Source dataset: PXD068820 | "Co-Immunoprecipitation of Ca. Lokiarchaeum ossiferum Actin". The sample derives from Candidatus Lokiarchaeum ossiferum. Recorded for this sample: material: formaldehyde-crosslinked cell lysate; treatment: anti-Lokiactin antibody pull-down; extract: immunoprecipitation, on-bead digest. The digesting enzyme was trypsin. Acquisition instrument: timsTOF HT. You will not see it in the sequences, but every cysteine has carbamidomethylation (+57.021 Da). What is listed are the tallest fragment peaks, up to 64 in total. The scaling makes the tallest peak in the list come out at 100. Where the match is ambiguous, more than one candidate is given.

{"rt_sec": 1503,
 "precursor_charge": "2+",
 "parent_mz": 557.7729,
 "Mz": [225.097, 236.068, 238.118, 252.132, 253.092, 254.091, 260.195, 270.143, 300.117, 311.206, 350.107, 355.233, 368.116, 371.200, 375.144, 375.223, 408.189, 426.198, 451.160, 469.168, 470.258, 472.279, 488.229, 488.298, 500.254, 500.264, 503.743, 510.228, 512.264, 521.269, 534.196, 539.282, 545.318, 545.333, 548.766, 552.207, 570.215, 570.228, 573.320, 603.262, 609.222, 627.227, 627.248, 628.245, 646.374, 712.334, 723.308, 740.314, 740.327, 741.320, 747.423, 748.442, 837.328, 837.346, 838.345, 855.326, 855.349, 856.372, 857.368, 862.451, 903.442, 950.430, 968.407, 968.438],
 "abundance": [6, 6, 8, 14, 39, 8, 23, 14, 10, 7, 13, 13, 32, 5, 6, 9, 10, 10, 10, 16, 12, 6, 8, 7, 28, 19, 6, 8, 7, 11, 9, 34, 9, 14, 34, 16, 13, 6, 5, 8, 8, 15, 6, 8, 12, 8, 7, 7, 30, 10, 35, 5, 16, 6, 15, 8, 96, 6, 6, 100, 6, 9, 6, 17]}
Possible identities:
1. DHDTTGLDIK (very strong)
Formula: C46H75N13O19
Calculated monoisotopic mass: 1113.5302 Da
Mass error: +0.9 ppm
Bond coverage: 9 of 9
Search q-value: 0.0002
Taxon: Candidatus Lokiarchaeum
Measured neutral mass: 1113.531 Da
Fragment annotation: 225.097 (a2); 253.092 (b2); 260.195 (y2); 350.107 (b3-H2O); 368.116 (b3); 375.223 (y3); 451.160 (b4-H2O); 469.168 (b4); 500.264 (y9(2+)); 545.333 (y5); 548.766 (precursor-H2O(2+)); 552.207 (b5-H2O); 570.215 (b5); 609.222 (b6-H2O); 627.227 (b6); 646.374 (y6); 740.327 (b7); 747.423 (y7); 837.346 (b8-H2O); 855.349 (b8); 862.451 (y8); 950.430 (b9-H2O); 968.438 (b9)